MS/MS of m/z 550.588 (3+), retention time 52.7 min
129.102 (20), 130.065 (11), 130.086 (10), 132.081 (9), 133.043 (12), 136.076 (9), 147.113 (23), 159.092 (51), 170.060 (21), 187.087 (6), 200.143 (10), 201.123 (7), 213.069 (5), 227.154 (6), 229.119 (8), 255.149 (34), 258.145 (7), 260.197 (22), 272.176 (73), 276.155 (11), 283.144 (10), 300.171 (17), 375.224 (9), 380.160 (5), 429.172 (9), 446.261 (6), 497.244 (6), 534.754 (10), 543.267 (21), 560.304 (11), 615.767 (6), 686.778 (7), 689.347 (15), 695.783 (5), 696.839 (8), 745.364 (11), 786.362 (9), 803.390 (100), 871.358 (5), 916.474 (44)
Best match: C[+57.0215]PEDRPIYDEDLK
Assignment confidence: 90%
Cleavages seen: 5 of 12 | Protein match: Mucin-2 (Muc2, Q80Z19) | Observed mass: 1648.742 Da | Order taken from the database: E3-E10
Annotation:
mz,ion
147.113,y1
260.197,y2
129.102,y1-H2O
133.043,a1
745.364,y12(2+)
130.086,y1-NH3
136.076,immonium Y
375.224,y3
696.839,y11(2+)
686.778,b11-H2O(2+)
497.244,y12(3+)
695.783,b11(2+)

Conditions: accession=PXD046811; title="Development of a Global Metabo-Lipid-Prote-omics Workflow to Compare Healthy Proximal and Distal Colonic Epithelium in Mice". The sample under study is from Mus musculus. Conditions of this sample: genotype: wild type; health: healthy. Proteolysis: trypsin. Spectra were recorded on Q Exactive HF-X using HCD fragmentation.